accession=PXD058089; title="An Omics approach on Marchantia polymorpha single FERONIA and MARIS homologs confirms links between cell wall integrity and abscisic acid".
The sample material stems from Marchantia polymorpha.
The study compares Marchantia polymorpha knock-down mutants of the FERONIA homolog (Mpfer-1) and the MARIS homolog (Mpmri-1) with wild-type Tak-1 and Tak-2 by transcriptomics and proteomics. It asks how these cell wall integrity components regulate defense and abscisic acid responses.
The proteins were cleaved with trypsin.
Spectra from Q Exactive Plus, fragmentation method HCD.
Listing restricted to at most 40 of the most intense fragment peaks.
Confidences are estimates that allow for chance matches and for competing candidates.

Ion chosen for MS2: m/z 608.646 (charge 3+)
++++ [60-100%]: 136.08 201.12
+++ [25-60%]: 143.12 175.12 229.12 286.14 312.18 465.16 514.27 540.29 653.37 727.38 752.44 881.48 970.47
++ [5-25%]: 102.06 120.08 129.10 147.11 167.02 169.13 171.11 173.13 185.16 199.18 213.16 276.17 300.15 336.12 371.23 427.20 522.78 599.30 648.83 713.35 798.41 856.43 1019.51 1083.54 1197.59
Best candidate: VEGIEVNLNEGGVTHTR
ID confidence: 0.99
Monoisotopic mass: 1822.9173 Da
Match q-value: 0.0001
Neutral mass: 1822.916 Da
Order taken from the database: V1-E2, G11-V13, T14-H15
Peak assignments:
102.06  Imm-E
143.12  GI-28 internal
171.11  GI internal
175.12  y1
201.12  a2
229.12  b2
276.17  y2
286.14  b3
300.15  EGI internal
514.27  y4
599.30  y11^2
648.83  y12^2
713.35  y13^2
727.38  y7
798.41  y15^2
856.43  y8
970.47  y9
1083.54  y10
1197.59  y11